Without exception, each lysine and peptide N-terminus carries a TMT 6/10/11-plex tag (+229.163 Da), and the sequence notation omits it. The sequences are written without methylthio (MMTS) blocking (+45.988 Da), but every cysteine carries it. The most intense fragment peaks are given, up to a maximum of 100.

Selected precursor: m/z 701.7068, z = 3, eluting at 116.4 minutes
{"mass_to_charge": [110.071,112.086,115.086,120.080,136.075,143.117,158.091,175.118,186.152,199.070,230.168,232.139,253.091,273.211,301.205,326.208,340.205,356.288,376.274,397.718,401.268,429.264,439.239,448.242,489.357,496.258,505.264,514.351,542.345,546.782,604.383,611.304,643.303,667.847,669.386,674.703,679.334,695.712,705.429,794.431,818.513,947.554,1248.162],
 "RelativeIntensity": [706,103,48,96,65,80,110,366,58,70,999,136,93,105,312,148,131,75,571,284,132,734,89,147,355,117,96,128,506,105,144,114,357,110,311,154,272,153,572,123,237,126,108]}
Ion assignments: 230.168 is whole tag, 429.264 is b2, 110.071 is imm. H, 705.429 is y4, 376.274 is y1, 542.345 is b3, 643.303 is b9^2, 489.357 is y2, 301.205 is b1, 397.718 is b5^2, 818.513 is y5, 448.242 is b6^2, 604.383 is y3, 401.268 is a2, 340.205 is b4^2, 514.351 is a3, 947.554 is y6, 794.431 is b5, 496.258 is b7-H2O^2, 273.211 is a1, 505.264 is b7^2, 253.091 is internal-HD, 439.239 is b6-H2O^2
Potential peptides:
* AQLHDTNM(+15.99)ELTDLK - 99%
Mods: oxidation on M8; Formula: C84[13C]8H153N21[15N]2O30S; Theoretical neutral mass: 2102.1084 Da; Precursor error: -4.6 ppm; Intensity explained: 72%; Bonds covered: 13 of 13; Order not fixed by the main ion series: none

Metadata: Species listed for the study: Mus musculus and Rattus norvegicus. The study asks how soluble guanylyl cyclase (GC1) alpha subunit transfers nitrosothiols to other proteins (transnitrosation) under oxidative stress, including to oxidized thioredoxin 1 and RhoA. Cysteine S-nitrosation targets were identified by TMT-labelled quantitative proteomics with biotin-switch enrichment of modified peptides. Digestion was done with trypsin. Spectra from Q Exactive HF.